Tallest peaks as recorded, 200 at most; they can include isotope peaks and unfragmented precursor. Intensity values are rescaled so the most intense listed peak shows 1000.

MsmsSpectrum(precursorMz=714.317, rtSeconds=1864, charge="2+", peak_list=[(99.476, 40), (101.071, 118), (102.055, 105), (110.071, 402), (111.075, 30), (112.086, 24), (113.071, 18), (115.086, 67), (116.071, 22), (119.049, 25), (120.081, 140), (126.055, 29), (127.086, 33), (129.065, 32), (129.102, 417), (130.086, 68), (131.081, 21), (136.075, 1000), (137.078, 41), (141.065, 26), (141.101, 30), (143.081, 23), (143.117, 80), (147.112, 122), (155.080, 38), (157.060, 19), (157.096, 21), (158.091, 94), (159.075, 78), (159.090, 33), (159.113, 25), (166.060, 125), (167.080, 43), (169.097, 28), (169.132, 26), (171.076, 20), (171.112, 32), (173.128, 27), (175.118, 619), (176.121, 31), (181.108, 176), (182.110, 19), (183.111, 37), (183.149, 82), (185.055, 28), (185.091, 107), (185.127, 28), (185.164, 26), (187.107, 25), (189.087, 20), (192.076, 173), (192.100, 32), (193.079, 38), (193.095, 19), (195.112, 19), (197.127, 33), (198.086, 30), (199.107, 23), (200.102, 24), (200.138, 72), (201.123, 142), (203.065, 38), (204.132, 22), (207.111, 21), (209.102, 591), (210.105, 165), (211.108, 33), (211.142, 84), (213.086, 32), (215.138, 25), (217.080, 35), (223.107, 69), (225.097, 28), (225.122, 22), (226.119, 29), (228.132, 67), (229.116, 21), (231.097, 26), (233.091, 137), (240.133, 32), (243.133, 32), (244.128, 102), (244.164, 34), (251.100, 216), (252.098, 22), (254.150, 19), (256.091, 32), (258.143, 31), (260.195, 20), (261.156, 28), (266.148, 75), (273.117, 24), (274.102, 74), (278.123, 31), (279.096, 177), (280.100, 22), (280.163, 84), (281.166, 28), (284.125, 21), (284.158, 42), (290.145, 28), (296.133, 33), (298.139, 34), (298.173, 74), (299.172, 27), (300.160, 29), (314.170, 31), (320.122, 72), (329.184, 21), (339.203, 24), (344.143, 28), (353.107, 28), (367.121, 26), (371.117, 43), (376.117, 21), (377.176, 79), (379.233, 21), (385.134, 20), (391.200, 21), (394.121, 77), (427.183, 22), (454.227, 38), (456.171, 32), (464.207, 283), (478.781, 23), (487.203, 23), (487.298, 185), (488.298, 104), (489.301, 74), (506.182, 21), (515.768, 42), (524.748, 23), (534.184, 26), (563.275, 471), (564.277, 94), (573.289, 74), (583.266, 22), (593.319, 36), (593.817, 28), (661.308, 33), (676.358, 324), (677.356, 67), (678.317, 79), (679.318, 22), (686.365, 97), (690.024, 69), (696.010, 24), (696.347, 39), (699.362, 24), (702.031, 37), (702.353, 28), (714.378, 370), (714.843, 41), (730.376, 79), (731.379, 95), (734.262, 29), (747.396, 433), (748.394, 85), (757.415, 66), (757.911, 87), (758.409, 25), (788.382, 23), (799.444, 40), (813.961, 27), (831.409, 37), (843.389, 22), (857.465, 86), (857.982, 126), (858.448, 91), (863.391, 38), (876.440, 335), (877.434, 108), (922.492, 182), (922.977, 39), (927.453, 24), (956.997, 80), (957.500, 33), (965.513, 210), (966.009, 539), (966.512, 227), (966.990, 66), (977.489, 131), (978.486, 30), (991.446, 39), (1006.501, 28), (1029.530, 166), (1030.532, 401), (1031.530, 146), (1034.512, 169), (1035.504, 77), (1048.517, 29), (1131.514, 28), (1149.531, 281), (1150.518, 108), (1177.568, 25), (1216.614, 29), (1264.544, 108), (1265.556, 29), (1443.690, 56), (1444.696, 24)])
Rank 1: YDDGTEAIVSSDR (0.99)
Modifications: none; Chemical formula: C58H90N16O26; Calculated monoisotopic mass: 1426.6212 Da; Matched intensity: 33%; Bonds covered: 11 of 12; Protein match: Uncharacterized protein (PHATRDRAFT_44393, B7FTY3); Protein positions: 249-261
Identified fragments: {"136.075": "Imm-Y", "175.118": "y1", "563.275": "y5", "747.396": "y7", "876.440": "y8", "676.358": "y6", "464.207": "y4", "1149.531": "y11", "251.100": "a2", "279.096": "b2", "1034.512": "y10", "977.489": "y9", "102.055": "Imm-E", "158.091": "y1-NH3", "564.277": "y5 M+1", "748.394": "y7 M+1", "730.376": "y7-NH3", "377.176": "y3", "394.121": "b3", "274.102": "internal DGT", "677.356": "y6 M+1", "137.078": "Imm-Y M+1", "256.091": "internal DGT-H2O", "176.121": "y1 M+1", "314.170": "internal EAI", "978.486": "y9 M+1", "734.262": "b7-H2O", "290.145": "y2", "1131.514": "y11-H2O", "534.184": "b5-H2O", "112.086": "Imm-R-NH3", "273.117": "y2-NH3", "280.100": "b2 M+1"}

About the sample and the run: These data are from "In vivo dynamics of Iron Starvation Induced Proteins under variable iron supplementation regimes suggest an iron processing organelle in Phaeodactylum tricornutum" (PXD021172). The sample was prepared from Phaeodactylum tricornutum. Digestion enzyme: trypsin. The spectra were recorded on Q Exactive Plus.